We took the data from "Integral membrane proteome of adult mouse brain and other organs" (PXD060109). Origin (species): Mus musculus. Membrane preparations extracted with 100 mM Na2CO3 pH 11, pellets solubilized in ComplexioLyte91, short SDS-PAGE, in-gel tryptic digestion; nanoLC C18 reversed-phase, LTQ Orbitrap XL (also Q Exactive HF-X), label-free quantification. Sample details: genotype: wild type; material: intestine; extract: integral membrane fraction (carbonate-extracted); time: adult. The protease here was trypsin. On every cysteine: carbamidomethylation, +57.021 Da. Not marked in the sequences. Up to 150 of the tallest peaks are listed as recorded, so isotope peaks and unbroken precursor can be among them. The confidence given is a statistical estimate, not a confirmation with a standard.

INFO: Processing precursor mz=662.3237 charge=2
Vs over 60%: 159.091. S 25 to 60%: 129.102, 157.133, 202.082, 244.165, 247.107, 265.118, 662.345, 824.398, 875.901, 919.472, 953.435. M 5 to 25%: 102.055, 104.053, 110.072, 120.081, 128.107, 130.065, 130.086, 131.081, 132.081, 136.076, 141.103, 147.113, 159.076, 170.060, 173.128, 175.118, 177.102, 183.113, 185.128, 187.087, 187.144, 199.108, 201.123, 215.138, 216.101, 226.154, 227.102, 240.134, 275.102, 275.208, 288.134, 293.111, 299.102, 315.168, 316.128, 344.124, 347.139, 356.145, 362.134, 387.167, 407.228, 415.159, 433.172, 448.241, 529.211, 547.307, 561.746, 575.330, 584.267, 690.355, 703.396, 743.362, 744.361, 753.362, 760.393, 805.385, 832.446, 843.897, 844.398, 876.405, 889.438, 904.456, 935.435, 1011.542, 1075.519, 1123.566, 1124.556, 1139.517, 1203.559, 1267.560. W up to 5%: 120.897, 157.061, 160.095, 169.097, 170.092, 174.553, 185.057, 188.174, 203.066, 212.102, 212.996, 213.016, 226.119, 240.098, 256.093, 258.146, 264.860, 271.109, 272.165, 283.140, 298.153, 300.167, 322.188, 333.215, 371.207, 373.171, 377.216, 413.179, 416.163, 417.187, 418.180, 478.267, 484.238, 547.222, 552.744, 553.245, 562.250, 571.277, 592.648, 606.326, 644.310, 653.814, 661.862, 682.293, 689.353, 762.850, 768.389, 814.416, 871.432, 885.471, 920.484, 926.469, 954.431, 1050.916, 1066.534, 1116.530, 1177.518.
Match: ALWEAM(ox)QAYPK
Reliability: secure
Molecular formula: C61H90N14O17S
Precursor mass error: -0.0 ppm
Explained intensity: 37%
Protein match: Sterol O-acyltransferase 2 (Soat2, O88908)
Location: 66-76
Species: Mus musculus
Neutral mass: 1322.633 Da
Assigned peaks:
m/z 102.055: imm(E)
m/z 104.053: imm(M)
m/z 129.102: y1-H2O
m/z 130.086: y1-NH3
m/z 136.076: imm(Y)
m/z 147.113: y1
m/z 157.133: a2
m/z 159.091: imm(W)
m/z 160.095: imm(W) 13C
m/z 185.128: b2
m/z 226.154: y2-H2O
m/z 244.165: y2
m/z 347.139: internal-AM(ox)Q
m/z 371.207: b3
m/z 387.167: internal-WEA
m/z 407.228: y3
m/z 478.267: y4
m/z 561.746: y9-NH3 2+
m/z 562.250: y9-NH3 2+ 13C
m/z 606.326: y5
m/z 653.814: prec-NH3 2+
m/z 753.362: y6
m/z 760.393: y7-CH4SO
m/z 824.398: y7
m/z 889.438: y8-CH4SO
m/z 935.435: y8-H2O
m/z 953.435: y8
m/z 954.431: y8 13C
m/z 1075.519: y9-CH4SO
m/z 1139.517: y9
m/z 1177.518: b10
Another precursor seems to contribute: VTGFSEGVVDSVK/2 at m/z 662.34, with b2 201.123, b3 258.146, y3 333.215, y4 448.241, y5 547.307, y7 703.396, y9 919.472, y10 1066.534, y11 1123.566